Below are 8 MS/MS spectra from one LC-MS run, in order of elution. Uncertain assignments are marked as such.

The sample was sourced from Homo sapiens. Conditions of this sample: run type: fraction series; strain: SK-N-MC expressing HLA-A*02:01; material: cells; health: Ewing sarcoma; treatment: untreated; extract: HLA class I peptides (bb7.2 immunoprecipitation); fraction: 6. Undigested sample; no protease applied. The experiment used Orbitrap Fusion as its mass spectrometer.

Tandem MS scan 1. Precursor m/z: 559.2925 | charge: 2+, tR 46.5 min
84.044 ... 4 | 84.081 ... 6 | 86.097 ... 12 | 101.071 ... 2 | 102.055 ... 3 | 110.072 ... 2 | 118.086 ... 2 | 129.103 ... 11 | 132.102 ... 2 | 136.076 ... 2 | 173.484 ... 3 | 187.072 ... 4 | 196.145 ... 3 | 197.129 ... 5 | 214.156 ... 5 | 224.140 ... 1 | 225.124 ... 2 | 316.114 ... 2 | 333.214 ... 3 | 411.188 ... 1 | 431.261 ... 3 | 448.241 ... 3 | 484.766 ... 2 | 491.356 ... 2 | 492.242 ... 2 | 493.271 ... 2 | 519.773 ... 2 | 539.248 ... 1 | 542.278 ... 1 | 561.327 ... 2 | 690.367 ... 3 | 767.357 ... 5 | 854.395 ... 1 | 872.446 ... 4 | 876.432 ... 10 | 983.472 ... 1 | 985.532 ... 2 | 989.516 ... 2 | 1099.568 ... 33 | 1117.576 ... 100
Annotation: 118.09 -> y1 +V; 333.21 -> y3 +SK; 448.24 -> y4 +D; 561.33 -> y5 +I; 690.37 -> y6 +E; 876.43 -> y8 +GE; 989.52 -> y9 +L; 224.14 -> b2-H2O; 225.12 -> b2-NH3; 411.19 -> b4-NH3; 539.25 -> b5-H2O; 767.36 -> b7-H2O; 854.40 -> b8-H2O; 983.47 -> b9-NH3; 492.24 -> b9-NH3++; 101.07 -> a1; 214.16 -> a2; 1117.58 -> precursor; 316.11 -> internal-GEE; 84.04 -> imm E-H2O; 84.08 -> imm K-NH3; 86.10 -> imm L/I; 102.06 -> imm E
Top candidate: QLGEEIDSKV
Est. probability: 99%
Molecular formula: C47H80N12O19
Error: +3.7 ppm
Order not fixed by the main ion series: G3-E4, S8-K9

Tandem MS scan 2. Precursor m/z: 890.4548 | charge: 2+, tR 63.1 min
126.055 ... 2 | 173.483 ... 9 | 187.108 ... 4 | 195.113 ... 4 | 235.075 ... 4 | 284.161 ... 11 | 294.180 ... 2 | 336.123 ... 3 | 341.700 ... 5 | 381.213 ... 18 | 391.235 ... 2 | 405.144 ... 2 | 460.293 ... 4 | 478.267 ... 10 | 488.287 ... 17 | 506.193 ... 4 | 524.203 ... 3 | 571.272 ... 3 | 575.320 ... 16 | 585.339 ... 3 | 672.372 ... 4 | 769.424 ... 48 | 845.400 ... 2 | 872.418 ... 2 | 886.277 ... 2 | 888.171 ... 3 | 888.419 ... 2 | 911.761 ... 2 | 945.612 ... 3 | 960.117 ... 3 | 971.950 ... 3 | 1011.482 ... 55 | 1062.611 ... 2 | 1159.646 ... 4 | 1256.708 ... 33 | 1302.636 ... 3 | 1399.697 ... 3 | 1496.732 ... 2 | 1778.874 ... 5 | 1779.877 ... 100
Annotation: 187.11 -> y2 +PA; 284.16 -> y3 +P; 381.21 -> y4 +P; 478.27 -> y5 +P; 575.32 -> y6 +P; 672.37 -> y7 +P; 769.42 -> y8 +P; 1062.61 -> y11 +PPV; 1159.65 -> y12 +P; 1256.71 -> y13 +P; 235.08 -> b2 +SM[Oxidation]; 336.12 -> b3 +T; 524.20 -> b5 +ST; 1011.48 -> b10; 1302.64 -> b13 +PPP; 1399.70 -> b14 +P; 1496.73 -> b15 +P; 405.14 -> b4-H2O; 506.19 -> b5-H2O; 195.11 -> internal-PP; 294.18 -> internal-PPV; 391.24 -> internal-PPPV; 488.29 -> internal-PPPPV; 585.34 -> internal-PPPPVP
Top candidate: SM[Oxidation]TSTPPPPVPPPPPPPA
Est. probability: 99%
Molecular formula: C82H126N18O24S
Error: +2.1 ppm
Order not fixed by the main ion series: S1-M2, S4-T5, P8-V10, P17-A18

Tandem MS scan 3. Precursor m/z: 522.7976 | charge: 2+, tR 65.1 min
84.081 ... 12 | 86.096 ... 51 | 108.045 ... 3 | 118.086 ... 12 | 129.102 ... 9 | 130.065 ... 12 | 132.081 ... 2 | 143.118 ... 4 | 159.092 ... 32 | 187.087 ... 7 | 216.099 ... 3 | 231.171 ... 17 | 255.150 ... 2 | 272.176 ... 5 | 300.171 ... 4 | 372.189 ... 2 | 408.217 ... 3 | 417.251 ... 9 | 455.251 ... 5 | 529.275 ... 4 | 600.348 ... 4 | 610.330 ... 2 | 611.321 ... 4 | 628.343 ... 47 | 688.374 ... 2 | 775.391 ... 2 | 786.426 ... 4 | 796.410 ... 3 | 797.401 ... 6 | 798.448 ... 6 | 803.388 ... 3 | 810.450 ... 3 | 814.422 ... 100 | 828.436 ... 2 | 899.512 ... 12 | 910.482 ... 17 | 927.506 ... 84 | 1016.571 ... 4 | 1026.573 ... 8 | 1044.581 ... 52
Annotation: 118.09 -> y1 +V; 231.17 -> y2 +L; 417.25 -> y3 +W; 529.28 -> b5; 628.34 -> b6 +V; 814.42 -> b7 +W; 927.51 -> b8 +L; 610.33 -> b6-H2O; 611.32 -> b6-NH3; 796.41 -> b7-H2O; 797.40 -> b7-NH3; 910.48 -> b8-NH3; 455.25 -> b8-H2O++; 600.35 -> a6; 786.43 -> a7; 899.51 -> a8; 1044.58 -> precursor; 216.10 -> internal-NT; 272.18 -> internal-WL-CO; 300.17 -> internal-WL; 372.19 -> internal-NTGV; 84.08 -> imm K-NH3; 86.10 -> imm L/I; 159.09 -> imm W
Top candidate: KQNTGVWLV
Est. probability: 99%
Molecular formula: C48H77N13O13
Error: +4.1 ppm
Order not fixed by the main ion series: K1-G5

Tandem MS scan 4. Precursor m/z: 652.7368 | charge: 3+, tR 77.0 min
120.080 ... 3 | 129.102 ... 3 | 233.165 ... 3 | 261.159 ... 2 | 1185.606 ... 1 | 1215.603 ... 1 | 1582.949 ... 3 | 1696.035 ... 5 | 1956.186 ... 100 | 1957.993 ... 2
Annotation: 1582.95 -> y14; 1696.04 -> y15 +I; 261.16 -> b2 +FL; 233.17 -> a2; 1956.19 -> precursor; 120.08 -> imm F
Top candidate: FLIEEQKIVVKVLKAQA
Est. probability: 60%

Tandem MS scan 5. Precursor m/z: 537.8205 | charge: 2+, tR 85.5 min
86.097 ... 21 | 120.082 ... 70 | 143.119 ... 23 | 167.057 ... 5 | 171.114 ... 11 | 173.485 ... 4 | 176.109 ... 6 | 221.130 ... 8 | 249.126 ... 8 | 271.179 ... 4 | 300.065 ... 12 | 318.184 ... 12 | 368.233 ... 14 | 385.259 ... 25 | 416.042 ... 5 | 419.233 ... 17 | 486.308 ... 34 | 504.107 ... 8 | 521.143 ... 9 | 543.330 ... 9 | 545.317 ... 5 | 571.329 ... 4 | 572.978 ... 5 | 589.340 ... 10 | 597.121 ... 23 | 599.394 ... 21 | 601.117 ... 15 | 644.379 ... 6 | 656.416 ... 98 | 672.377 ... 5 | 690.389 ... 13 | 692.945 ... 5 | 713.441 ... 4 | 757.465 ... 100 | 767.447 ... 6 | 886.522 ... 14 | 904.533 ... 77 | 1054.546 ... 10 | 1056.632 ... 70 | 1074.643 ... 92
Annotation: 385.26 -> y3 +PRL; 486.31 -> y4 +T; 599.39 -> y5 +L; 656.42 -> y6 +G; 757.47 -> y7 +T; 904.53 -> y8 +F; 171.11 -> b2 +GL; 318.18 -> b3 +F; 419.23 -> b4 +T; 589.34 -> b6 +GL; 690.39 -> b7 +T; 271.18 -> y2-NH3; 368.23 -> y3-NH3; 886.52 -> y8-H2O; 571.33 -> b6-H2O; 672.38 -> b7-H2O; 143.12 -> a2; 1074.64 -> precursor; 221.13 -> internal-FT-CO; 249.13 -> internal-FT; 86.10 -> imm L/I; 120.08 -> imm F
Top candidate: GLFTGLTPRL
Est. probability: 99%
Molecular formula: C50H83N13O13
Error: +2.9 ppm
Order not fixed by the main ion series: G1-L2, P8-L10

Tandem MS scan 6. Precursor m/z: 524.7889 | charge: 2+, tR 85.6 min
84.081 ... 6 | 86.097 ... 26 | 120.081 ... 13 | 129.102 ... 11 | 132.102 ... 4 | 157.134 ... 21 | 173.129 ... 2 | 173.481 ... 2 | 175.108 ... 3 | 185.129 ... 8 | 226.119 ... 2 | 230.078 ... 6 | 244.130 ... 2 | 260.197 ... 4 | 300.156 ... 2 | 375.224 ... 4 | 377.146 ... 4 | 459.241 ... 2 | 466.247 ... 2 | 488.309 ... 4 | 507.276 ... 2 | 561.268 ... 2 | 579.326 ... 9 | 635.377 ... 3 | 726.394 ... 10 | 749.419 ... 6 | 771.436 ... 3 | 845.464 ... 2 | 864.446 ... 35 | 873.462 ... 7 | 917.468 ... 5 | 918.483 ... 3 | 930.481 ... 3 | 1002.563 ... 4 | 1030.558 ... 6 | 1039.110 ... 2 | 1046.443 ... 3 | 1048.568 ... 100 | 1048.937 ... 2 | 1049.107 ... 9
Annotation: 132.10 -> y1 +L; 260.20 -> y2 +K; 375.22 -> y3 +D; 488.31 -> y4 +L; 635.38 -> y5 +F; 749.42 -> y6 +N; 864.45 -> y7 +D; 185.13 -> b2 +AL; 300.16 -> b3 +D; 561.27 -> b5 +NF; 917.47 -> b8 +LDK; 459.24 -> b8++; 157.13 -> a2; 1048.57 -> precursor; 230.08 -> internal-DN; 244.13 -> internal-DK; 377.15 -> internal-DNF; 84.08 -> imm K-NH3; 86.10 -> imm L/I; 120.08 -> imm F
Top candidate: ALDNFLDKL
Est. probability: 99%
Molecular formula: C48H77N11O15
Error: +3.0 ppm
Order not fixed by the main ion series: A1-L2
Probably mixed in: RLPPDFFGV (2+), giving 175.11 -> y2; 579.33 -> b5; 726.39 -> b6; 873.46 -> b7; 930.48 -> b8

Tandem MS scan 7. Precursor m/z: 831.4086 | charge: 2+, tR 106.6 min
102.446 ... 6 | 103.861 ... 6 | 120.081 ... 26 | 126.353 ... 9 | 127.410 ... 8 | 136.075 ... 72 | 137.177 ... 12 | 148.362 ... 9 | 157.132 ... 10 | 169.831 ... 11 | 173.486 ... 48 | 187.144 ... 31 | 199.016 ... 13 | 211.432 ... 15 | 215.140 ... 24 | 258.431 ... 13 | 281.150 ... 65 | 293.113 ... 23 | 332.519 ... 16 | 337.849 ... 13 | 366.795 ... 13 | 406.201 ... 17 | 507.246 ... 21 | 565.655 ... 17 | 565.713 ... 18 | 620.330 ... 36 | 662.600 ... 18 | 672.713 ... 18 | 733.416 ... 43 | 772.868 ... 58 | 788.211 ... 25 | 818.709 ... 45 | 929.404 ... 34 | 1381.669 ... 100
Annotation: 281.15 -> y2 +YV; 929.40 -> y8; 215.14 -> b2 +TI; 507.25 -> b4 +YE; 620.33 -> b5 +I; 733.42 -> b6 +I; 1381.67 -> b12; 187.14 -> a2; 293.11 -> internal-YE; 406.20 -> internal-IYE; 120.08 -> imm F; 136.08 -> imm Y
Top candidate: TIYEIIDNSQGFYV
Est. probability: 90%
Molecular formula: C77H112N16O25
Error: +2.5 ppm
Order not fixed by the main ion series: T1-I2, Y3-E4, D7-F12, Y13-V14

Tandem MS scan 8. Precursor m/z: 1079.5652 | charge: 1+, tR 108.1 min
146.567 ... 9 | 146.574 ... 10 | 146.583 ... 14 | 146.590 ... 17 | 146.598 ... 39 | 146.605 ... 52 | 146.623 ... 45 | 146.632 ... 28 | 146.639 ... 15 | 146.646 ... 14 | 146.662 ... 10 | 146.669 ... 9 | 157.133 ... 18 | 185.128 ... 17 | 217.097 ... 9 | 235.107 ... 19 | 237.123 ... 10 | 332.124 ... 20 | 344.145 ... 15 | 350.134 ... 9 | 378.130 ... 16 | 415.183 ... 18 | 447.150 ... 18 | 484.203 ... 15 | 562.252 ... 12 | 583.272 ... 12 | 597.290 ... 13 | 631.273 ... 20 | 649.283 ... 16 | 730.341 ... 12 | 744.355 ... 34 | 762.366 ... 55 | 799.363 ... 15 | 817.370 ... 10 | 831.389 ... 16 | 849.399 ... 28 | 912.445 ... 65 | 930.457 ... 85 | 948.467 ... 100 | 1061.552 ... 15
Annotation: 185.13 -> b2 +AL; 415.18 -> b4 +DD; 562.25 -> b5 +F; 649.28 -> b6 +S; 762.37 -> b7 +I; 849.40 -> b8 +S; 948.47 -> b9 +V; 631.27 -> b6-H2O; 744.36 -> b7-H2O; 831.39 -> b8-H2O; 930.46 -> b9-H2O; 157.13 -> a2; 1061.55 -> precursor-H2O; 217.10 -> internal-FS-H2O; 235.11 -> internal-FS; 332.12 -> internal-DFS-H2O; 344.15 -> internal-LDD; 350.13 -> internal-DFS; 378.13 -> internal-DDF
Top candidate: ALDDFSISVL
Est. probability: 99%
Molecular formula: C49H78N10O17
Error: +3.0 ppm
Order not fixed by the main ion series: A1-L2